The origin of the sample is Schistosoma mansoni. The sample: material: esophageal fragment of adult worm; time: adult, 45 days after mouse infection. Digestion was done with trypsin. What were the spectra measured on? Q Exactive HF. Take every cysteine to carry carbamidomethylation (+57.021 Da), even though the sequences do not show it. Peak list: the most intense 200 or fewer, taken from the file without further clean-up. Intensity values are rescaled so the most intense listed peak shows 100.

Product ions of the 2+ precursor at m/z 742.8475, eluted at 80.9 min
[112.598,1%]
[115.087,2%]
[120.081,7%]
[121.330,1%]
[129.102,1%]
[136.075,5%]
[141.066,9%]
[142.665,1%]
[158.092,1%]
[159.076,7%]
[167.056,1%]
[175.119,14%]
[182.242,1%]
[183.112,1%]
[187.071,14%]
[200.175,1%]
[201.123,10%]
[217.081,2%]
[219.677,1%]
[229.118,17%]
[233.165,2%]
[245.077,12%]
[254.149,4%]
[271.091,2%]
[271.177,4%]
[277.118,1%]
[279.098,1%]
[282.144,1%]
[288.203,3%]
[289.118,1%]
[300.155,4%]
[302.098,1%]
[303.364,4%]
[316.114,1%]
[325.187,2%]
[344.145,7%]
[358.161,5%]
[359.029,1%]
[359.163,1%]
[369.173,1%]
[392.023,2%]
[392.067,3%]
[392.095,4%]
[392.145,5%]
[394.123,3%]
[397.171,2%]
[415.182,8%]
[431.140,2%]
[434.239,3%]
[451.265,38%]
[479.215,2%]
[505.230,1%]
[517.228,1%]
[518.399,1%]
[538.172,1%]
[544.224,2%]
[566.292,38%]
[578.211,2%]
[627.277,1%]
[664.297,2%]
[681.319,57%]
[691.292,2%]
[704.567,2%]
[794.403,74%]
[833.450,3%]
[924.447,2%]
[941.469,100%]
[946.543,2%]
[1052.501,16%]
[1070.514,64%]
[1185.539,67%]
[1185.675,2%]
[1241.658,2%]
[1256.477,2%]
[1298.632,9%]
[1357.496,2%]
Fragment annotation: 175.119 (y1 +R), 288.203 (y2 +L), 451.265 (y3 +Y), 566.292 (y4 +D), 681.319 (y5 +D), 794.403 (y6 +I), 941.469 (y7 +F), 1070.514 (y8 +E), 1185.539 (y9 +D), 1298.632 (y10 +L), 187.071 (b2 +AD), 300.155 (b3 +L), 415.182 (b4 +D), 544.224 (b5 +E), 691.292 (b6 +F), 158.092 (y1-NH3), 271.177 (y2-NH3), 434.239 (y3-NH3), 664.297 (y5-NH3), 924.447 (y7-NH3), 1052.501 (y8-H2O), 282.144 (b3-H2O), 397.171 (b4-H2O), 159.076 (a2), 201.123 (int(DL-CO)), 217.081 (int(DE-CO)), 229.118 (int(DL)), 245.077 (int(DE)), 277.118 (int(EF)), 279.098 (int(DY)), 344.145 (int(DLD)), 358.161 (int(LDE)), 392.145 (int(DEF)), 394.123 (int(DDY)), 505.230 (int(LDEF)), 120.081 (immonium F), 136.075 (immonium Y), 359.163 (int(LDE) M+1)
Peptide call: ADLDEFIDDYLR
Match probability: 0.99
Other candidates: nothing close
Formula: C66H97N15O24
Monoisotopic mass: 1483.6831 Da
Share of listed intensity explained: 89%
Backbone bonds with an ion: 10 of 11
Precursor neutral mass: 1483.680 Da
Residues whose order the peaks leave open: A1-D2